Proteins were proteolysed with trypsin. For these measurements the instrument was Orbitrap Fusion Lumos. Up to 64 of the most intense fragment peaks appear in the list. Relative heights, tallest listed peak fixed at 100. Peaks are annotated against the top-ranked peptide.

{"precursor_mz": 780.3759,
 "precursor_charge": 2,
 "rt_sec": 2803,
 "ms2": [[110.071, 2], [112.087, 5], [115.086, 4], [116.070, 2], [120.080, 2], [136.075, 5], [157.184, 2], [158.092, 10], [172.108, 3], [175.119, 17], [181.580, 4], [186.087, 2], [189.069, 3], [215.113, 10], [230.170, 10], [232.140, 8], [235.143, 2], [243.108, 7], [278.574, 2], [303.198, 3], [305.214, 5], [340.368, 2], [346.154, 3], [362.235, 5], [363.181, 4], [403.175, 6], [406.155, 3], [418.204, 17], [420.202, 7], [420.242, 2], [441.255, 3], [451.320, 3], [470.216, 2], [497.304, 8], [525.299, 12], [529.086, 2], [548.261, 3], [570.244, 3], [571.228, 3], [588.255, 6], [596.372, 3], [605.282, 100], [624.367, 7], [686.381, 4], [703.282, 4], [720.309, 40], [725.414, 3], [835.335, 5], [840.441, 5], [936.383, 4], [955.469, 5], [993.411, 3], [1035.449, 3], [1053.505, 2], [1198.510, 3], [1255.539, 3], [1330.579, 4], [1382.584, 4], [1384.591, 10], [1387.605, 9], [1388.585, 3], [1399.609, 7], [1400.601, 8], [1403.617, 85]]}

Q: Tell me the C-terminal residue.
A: R, arginine.

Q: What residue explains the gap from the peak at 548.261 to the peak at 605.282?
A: A difference of 57.021 is observed; it matches glycine (G), residue mass 57.021.

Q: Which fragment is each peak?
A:
m/z 112.09: immonium R-NH3
m/z 136.08: immonium Y
m/z 158.09: y1-NH3
m/z 175.12: y1
m/z 186.09: int. GQ
m/z 189.07: int. GM
m/z 215.11: y2-NH3
m/z 232.14: y2
m/z 243.11: int. GQG
m/z 305.21: cleaved tag
m/z 346.15: y3-NH3
m/z 362.24: b1
m/z 363.18: y3
m/z 403.18: y4-NH3
m/z 420.20: y4
m/z 497.30: a2
m/z 525.30: b2
m/z 548.26: y5
m/z 588.26: y6-NH3
m/z 596.37: a3
m/z 605.28: y6
m/z 624.37: b3
m/z 703.28: y7-NH3
m/z 720.31: y7
m/z 725.41: b4
m/z 835.34: y8
m/z 840.44: b5
m/z 936.38: y9
m/z 955.47: b6
m/z 1035.45: y10
m/z 1198.51: y11

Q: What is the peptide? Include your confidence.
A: [TMTpro]-GYVTDDGQGMGR
Estimated confidence: 0.99
Also possible: none